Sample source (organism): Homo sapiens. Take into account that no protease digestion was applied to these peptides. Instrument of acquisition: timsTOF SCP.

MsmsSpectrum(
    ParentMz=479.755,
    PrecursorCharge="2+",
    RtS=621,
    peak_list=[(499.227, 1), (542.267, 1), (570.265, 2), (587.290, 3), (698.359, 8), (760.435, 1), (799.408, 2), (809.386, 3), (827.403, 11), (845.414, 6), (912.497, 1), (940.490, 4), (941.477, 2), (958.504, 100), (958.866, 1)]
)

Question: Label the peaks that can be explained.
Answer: 958.504 (prec) | 827.403 (b8) | 698.359 (b7) | 809.386 (b8-H2O) | 570.265 (b6) | 799.408 (a8) | 499.227 (b5) | 542.267 (a6) | 760.435 (y7)

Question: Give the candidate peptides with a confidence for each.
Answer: (-17.03)-QSSGRAKEL [99%]